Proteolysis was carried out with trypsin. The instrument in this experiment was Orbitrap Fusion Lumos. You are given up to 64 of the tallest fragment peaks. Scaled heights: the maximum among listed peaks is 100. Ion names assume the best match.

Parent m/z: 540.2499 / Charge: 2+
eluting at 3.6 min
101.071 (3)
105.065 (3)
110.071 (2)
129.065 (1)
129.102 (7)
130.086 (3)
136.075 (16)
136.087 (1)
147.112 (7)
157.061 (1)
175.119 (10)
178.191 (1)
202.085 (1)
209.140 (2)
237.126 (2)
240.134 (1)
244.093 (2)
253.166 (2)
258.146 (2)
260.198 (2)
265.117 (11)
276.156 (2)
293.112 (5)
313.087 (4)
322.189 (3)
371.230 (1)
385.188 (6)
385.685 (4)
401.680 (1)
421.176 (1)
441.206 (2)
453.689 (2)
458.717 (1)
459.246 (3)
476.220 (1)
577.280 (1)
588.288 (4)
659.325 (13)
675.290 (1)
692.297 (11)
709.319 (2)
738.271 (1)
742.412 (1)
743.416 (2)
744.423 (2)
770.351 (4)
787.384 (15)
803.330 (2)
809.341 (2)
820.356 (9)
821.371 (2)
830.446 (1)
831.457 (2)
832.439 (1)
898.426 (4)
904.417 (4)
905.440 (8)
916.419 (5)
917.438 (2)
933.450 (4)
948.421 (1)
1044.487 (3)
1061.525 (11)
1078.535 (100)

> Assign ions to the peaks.
immonium Q	101.07
immonium H	110.07
immonium Y	136.08
y(1)	175.12
a(2)	265.12
b(2)	293.11
y(2)	322.19
y(6)-H2O^2+	385.19
y(6)-NH3^2+	385.69
b(3)	421.18
y(7)^2+	458.72
y(3)	459.25
y(4)	588.29
y(5)	659.33
y(6)-NH3	770.35
y(6)	787.38
y(7)	916.42

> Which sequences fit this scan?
{"YEQAEHFR": "99%"}

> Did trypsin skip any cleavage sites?
Count: 0.

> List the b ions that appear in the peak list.
b2 and b3.